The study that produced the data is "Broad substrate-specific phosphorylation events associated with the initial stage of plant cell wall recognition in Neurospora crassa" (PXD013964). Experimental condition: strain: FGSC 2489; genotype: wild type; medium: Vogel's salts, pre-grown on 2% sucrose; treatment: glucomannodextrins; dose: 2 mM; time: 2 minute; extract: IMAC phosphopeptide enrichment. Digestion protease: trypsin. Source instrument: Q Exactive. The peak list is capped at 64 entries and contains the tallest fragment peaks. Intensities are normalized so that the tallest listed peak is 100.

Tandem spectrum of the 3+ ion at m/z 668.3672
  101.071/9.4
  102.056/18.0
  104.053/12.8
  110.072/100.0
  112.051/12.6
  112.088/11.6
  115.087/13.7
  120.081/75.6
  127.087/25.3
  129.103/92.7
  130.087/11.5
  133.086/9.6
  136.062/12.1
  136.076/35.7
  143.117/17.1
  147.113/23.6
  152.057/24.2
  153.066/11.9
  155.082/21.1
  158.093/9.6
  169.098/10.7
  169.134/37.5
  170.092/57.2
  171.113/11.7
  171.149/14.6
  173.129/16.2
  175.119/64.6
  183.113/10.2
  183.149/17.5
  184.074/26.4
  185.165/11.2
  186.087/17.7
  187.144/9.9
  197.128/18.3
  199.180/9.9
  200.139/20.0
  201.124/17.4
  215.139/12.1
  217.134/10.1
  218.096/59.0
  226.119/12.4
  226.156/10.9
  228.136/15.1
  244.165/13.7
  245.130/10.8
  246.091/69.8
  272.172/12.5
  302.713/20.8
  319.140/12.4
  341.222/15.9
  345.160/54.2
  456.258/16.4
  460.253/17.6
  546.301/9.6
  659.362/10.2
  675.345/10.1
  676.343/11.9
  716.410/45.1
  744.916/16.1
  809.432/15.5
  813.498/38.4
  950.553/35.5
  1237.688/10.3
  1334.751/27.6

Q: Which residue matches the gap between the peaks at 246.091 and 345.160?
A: Peak-to-peak difference 99.069; matches valine (V), residue mass 99.068.

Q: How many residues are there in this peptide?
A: Number of residues: 19.

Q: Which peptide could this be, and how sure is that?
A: NMVVAGPPSSLHGLNLQLR
Conf.: 99%
Not ruled out: none

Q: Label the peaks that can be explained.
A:
  175.12 y1
  813.50 y7
  950.55 y8
  1237.69 y11
  1334.75 y12
  716.41 y13(2+)
  744.92 y14(2+)
  246.09 b2
  345.16 b3
  158.09 y1-17
  659.36 y12-17(2+)
  218.10 a2
  226.12 internal AGP
  228.14 internal VAG
  101.07 imm(Q)
  104.05 imm(M)
  110.07 imm(H)
  112.09 imm(R-17)

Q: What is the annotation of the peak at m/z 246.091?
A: The signal at m/z 246.091 is annotated b2: the first 2 residues (NM), charge 1+.

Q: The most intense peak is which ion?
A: m/z 110.072 corresponds to imm(H), i.e. the immonium ion of histidine.